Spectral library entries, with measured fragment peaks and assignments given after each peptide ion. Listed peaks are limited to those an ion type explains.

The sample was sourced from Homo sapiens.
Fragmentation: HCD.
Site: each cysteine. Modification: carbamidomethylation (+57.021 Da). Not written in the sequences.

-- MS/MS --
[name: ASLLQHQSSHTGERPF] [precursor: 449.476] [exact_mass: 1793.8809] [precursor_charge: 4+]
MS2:
110.071=67 [Imm-H]
131.081=40 [a2]
159.076=31 [b2]
173.128=71 [internal SL-CO]
201.123=29 [internal SL]
242.149=16 [internal LQ]
263.138=26 [y2]
266.124=38 [internal QH]
413.204=32 [y7-H2O^2+]
419.240=20 [y3]
508.583=18 [y13^3+]
564.264=35 [y10-H2O^2+]
564.759=37 [y10-NH3^2+]
605.303=82 [y5]
632.793=36 [y11-H2O^2+]
641.798=70 [y11^2+]
696.822=31 [y12-H2O^2+]
697.318=50 [y12-NH3^2+]
706.350=100 [y6]
762.369=16 [y13^2+]
843.409=17 [y7]
930.441=16 [y8]
999.464=16 [y9-H2O]
1017.473=47 [y9]
1145.533=17 [y10]
Reliability: 0.99

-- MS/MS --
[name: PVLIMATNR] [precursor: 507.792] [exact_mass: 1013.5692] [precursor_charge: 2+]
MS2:
158.093=2 [y1-NH3]
169.134=89 [a2]
175.119=10 [y1]
185.165=2 [internal VL-CO]
197.129=74 [b2]
199.181=7 [internal LI-CO]
213.160=2 [internal VL]
227.176=3 [internal LI]
272.136=4 [y2-NH3]
289.163=2 [y2]
310.213=41 [b3]
373.181=4 [y3-NH3]
390.210=6 [y3]
395.302=6 [a4]
417.217=1 [internal IMAT]
423.296=5 [b4]
443.235=2 [y4-H2O]
444.222=3 [y4-NH3]
461.247=20 [y4]
574.277=2 [y5-H2O]
575.258=5 [y5-NH3]
592.288=62 [y5]
688.348=4 [y6-NH3]
705.373=63 [y6]
800.445=2 [y7-H2O]
801.434=4 [y7-NH3]
818.457=100 [y7]
917.526=14 [y8]
Reliability: 0.99

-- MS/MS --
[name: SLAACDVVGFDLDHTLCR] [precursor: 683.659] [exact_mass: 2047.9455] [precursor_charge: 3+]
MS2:
201.123=85 [b2]
272.160=39 [b3]
276.064=28 [internal CD]
343.196=8 [b4]
347.101=18 [internal ACD]
375.132=28 [internal CDV]
418.138=9 [internal AACD]
446.168=10 [internal ACDV]
448.231=8 [y3]
515.244=9 [y8^2+]
549.282=17 [y4]
617.286=69 [y10^2+]
666.820=61 [y11^2+]
686.342=35 [y5]
716.347=28 [y12^2+]
773.869=26 [y13^2+]
801.365=25 [y6]
853.882=40 [y14^2+]
889.401=23 [y15^2+]
914.453=28 [y7]
924.919=36 [y16^2+]
1029.479=24 [y8]
1176.557=26 [y9]
1233.568=100 [y10]
1332.631=42 [y11]
Reliability: 0.99

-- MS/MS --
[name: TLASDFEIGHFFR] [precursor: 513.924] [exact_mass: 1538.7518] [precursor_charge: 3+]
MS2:
110.072=11 [Imm-H]
120.081=43 [Imm-F]
159.077=4 [internal AS]
175.119=20 [y1]
187.144=100 [a2]
195.088=3 [internal GH]
215.139=16 [b2]
235.107=11 [internal DF-CO]
256.092=9 [internal ASD-H2O]
263.102=9 [internal DF]
274.102=10 [internal ASD]
277.118=4 [internal FE]
322.185=4 [y2]
342.153=3 [internal GHF]
350.134=3 [internal SDF]
469.254=5 [y3]
479.176=9 [internal SDFE]
606.309=4 [y4]
663.337=40 [y5]
776.418=33 [y6]
905.462=16 [y7]
1052.522=4 [y8]
1167.552=3 [y9]
Reliability: 0.99